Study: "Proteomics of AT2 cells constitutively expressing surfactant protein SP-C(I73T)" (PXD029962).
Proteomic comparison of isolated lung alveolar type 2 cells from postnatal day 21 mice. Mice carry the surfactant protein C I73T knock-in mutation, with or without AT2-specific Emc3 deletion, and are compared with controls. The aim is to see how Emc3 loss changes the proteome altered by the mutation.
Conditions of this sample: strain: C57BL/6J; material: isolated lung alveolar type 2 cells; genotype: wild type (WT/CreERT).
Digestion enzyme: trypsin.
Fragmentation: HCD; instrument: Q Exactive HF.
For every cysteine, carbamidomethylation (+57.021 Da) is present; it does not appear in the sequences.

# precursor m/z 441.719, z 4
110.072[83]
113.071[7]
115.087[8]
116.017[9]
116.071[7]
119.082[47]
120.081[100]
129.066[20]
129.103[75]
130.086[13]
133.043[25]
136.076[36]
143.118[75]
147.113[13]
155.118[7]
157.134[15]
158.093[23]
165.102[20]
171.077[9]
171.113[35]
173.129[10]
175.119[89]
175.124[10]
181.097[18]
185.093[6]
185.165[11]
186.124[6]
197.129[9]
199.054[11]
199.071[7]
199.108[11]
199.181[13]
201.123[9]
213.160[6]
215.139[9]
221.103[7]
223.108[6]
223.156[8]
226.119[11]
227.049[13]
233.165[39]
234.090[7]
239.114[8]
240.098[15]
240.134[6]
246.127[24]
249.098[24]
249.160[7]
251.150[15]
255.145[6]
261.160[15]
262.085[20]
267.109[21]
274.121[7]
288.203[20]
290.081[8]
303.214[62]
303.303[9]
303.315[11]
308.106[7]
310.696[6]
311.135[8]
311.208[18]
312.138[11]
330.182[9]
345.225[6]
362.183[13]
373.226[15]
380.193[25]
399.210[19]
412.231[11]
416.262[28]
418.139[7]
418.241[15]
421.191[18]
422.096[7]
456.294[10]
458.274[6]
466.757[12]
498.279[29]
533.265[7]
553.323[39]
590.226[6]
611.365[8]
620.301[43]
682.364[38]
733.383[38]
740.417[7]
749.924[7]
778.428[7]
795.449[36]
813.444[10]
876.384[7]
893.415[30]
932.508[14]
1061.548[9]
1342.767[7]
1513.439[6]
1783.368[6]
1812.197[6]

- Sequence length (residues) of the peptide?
  Residue count: 14.

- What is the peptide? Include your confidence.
  TCEQALEHLEHQLR
ID confidence: 0.99

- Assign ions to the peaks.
  imm(H) 110.072
imm(C(cam)) 133.043
y1-NH3 158.093
y1 175.119
a2 234.090
b2 262.085
y2 288.203
int(LEH-H2O) 362.183
int(LEH) 380.193
y3 416.262
int(CEQ) 418.139
y7++ 466.757
y4 553.323
b5 590.226
y5 682.364
y6-NH3 778.428
y6 795.449
y7 932.508
y8 1061.548